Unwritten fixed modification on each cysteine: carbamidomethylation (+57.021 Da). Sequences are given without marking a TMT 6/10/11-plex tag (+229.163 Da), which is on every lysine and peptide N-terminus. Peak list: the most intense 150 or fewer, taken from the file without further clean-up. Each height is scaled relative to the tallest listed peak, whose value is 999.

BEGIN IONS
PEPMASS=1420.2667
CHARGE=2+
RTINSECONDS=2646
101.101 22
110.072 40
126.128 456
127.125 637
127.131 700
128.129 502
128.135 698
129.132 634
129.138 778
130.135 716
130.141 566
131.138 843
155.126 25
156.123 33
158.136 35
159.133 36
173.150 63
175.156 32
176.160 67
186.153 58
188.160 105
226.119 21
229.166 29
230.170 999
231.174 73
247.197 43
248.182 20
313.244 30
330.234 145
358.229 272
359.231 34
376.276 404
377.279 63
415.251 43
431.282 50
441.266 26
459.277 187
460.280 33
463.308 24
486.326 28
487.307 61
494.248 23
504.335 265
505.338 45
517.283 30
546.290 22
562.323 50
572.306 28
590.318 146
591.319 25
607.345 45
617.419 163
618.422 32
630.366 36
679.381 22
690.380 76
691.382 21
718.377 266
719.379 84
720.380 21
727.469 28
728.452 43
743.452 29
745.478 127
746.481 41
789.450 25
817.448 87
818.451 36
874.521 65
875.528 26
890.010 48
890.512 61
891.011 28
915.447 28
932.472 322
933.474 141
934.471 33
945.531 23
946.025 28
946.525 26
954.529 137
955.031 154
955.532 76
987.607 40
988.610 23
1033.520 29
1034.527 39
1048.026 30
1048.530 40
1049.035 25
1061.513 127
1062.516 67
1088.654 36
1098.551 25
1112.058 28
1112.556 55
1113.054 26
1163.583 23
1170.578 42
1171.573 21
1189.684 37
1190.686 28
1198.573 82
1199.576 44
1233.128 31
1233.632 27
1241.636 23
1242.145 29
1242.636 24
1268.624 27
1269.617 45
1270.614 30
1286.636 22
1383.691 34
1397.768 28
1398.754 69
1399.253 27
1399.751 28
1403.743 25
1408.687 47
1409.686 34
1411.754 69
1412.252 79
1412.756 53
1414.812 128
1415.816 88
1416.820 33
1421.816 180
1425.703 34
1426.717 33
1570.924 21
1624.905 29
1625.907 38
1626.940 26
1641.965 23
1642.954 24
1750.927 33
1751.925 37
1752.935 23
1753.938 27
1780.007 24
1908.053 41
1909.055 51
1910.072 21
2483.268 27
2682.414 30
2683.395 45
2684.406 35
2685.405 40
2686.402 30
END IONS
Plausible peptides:
1. QTMQVDEHARPQTTLEQLQK | confident
Formula: C115[13C]8H205N33[15N]2O39S
Bonds covered: 17 of 19
From protein: 3-ketoacyl-CoA thiolase, mitochondrial (Acaa2, Q8BWT1)
Position in protein: 215-234
Taxon: Mus musculus
Measured neutral mass: 2838.519 Da
Order not shown by the fragments: P11-T13
Interpreted peaks: intact tag 230.170, reporter ion 131.138, reporter ion 129.138, reporter ion 130.135, reporter ion 127.131, reporter ion 128.135, reporter ion 127.125, reporter ion 129.132, reporter ion 130.141, reporter ion 128.129, reporter ion 126.128, y1 376.276, b6 932.472, b1 358.229, b4 718.377, y2 504.335, b2 459.277, y3 617.419, y14(2+) 13C 955.031, b3 590.318, a1 330.234, b6 13C 933.474, y14(2+) 954.529, y10 1414.812, y4 745.478, b7 1061.513, y10 13C 1415.816, b5 817.448, b4 13C 719.379, b8 1198.573, precursor-NH3(2+) 13C 1412.252, y14(2+) 13C2 955.532, a4 690.380, intact tag 13C 231.174, precursor-NH3(2+) 1411.754, b7 13C 1062.516, y5 874.521, y1 13C 377.279, y2-NH3 487.307, y13(2+) 13C 890.512, b17(2+) 13C 1112.556, precursor-NH3(2+) 13C2 1412.756, y14 13C 1909.055, a3 562.323, a2 431.282, y13(2+) 890.010, b10-NH3 1408.687, y2 13C 505.338, b9 1269.617, b8 13C 1199.576, y4-NH3 728.452, a8 1170.578, y4 13C 746.481, y14 1908.053, Imm-H 110.072, y6 987.607, b16(2+) 13C 1048.530, b5 13C 818.451, y7 1088.654, b1 13C 359.231, b10 1425.703, b10-NH3 13C 1409.686, y10 13C2 1416.820, b6 13C2 934.471, b2 13C 460.280, b10 13C 1426.717, y3 13C 618.422, y19-NH3(2+) 1233.128, b9 13C 1270.614, b16(2+) 1048.026, a7 1033.520, b3-H2O 572.306, b6-NH3 915.447, y2-H2O 486.326, y14-H2O(2+) 13C 946.025, y13(2+) 13C2 891.011, b17(2+) 1112.058, y4-H2O 727.469, y19-NH3(2+) 13C 1233.632, b17(2+) 13C2 1113.054, b2-H2O 441.266, y5 13C 875.528, y14-H2O(2+) 13C2 946.525, b3 13C 591.319, b16(2+) 13C2 1049.035, a5 789.450, y12 13C 1642.954, EHAR internal 494.248, y6 13C 988.610, y14-H2O(2+) 945.531, y12 1641.965, a4 13C 691.382, a8 13C 1171.573, y14 13C2 1910.072, b4 13C2 720.380, PQ internal 226.119, y11 1570.924

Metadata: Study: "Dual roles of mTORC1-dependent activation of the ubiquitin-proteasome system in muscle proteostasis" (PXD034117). Origin (species): Mus musculus. The sample: material: skeletal muscle. Proteins were proteolysed with trypsin. The measurements were made on Q Exactive HF.